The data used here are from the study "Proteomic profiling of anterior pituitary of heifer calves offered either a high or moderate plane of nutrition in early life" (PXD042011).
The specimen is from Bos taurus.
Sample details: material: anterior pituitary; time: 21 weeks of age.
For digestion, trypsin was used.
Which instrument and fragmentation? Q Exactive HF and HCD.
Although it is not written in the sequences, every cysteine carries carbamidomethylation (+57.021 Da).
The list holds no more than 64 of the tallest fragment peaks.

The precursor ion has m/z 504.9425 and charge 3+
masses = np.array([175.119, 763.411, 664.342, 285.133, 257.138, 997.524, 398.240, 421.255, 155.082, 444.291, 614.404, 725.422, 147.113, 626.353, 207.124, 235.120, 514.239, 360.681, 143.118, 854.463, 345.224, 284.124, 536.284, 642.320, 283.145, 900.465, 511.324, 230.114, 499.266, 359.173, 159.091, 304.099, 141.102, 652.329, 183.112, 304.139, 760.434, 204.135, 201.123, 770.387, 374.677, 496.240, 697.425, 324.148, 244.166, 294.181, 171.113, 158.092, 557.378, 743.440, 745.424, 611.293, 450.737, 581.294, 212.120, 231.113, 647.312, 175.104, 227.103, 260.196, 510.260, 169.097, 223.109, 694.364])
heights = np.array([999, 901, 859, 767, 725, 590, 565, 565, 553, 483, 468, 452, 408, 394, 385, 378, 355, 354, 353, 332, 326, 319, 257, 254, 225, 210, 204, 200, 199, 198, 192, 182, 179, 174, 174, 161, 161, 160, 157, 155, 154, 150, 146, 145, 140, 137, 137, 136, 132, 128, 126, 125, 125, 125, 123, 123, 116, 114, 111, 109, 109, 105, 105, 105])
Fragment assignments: y1 (175.12) | y3 (345.22) | y4 (444.29) | y5 (557.38) | y6 (614.40) | y7 (743.44) | b4²⁺ (257.14) | b5 (642.32) | b6 (770.39) | y1-NH3 (158.09) | y7-H2O (725.42) | y8-NH3 (854.46) | precursor-NH3³⁺ (499.27)
Hits:
  QRDLEQEGLVAVR [99%]
Mods: none | Calculated monoisotopic mass: 1511.8056 Da | Error: +0.0 ppm | Share of listed intensity explained: 27% | Protein's organism: Bos taurus | Measured neutral mass: 1511.806 Da | Residues the ladder does not order: Q1-L4, A11-V12
Probable second peptide in the scan: HFTQPHVQDFVR, 3+, precursor 504.26. Ions: b2 (285.13) | y3 (421.26) | b4 (514.24) | y4 (536.28) | b5 (611.29) | y5 (664.34) | y6 (763.41) | y7 (900.47) | y8 (997.52)